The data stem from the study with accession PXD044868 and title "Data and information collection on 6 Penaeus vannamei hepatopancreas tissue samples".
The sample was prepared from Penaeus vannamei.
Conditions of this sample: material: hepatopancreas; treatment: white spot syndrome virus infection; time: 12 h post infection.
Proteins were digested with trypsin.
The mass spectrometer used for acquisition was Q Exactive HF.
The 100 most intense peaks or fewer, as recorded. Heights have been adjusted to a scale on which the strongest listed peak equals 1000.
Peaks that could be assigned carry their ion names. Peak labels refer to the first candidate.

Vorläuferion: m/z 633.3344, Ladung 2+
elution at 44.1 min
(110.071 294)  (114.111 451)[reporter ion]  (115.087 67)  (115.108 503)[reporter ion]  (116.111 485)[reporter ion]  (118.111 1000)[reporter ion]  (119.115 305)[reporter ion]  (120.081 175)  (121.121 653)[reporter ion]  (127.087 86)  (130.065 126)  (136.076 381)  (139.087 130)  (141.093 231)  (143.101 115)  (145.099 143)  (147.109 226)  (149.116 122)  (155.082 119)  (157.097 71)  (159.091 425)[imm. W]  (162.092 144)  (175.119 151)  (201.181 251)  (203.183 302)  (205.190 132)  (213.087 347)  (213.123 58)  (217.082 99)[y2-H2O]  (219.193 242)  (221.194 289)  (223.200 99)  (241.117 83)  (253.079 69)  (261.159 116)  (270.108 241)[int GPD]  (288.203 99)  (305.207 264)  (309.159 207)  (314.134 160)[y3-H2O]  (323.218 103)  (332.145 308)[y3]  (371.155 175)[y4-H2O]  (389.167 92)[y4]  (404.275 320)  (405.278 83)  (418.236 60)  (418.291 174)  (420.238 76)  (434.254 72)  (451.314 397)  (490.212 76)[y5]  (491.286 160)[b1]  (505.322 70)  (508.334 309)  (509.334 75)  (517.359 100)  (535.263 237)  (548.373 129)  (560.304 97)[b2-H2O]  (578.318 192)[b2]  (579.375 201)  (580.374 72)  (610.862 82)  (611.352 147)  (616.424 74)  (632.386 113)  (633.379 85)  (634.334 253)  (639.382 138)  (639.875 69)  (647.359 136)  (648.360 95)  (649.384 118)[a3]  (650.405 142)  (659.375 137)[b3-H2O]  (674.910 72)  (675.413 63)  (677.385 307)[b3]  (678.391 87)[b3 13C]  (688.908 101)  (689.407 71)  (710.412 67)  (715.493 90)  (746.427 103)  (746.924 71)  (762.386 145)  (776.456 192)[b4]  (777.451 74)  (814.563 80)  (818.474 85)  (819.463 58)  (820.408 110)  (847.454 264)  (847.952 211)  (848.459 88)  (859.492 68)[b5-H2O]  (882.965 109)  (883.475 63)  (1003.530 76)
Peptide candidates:
#1 [iTRAQ8plex]-WSVVTGPDT: confident
Modifications: an iTRAQ 8-plex tag on the N-terminus | Theoretical neutral mass: 1264.6606 Da | Error: -5.0 ppm | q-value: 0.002 | Source protein: Uncharacterized protein (C7M84_022790, A0A423U5L5) | Protein positions: 77-85 | Species: Penaeus vannamei | Precursor neutral mass: 1264.654 Da | Specificity: one end was not made by the enzyme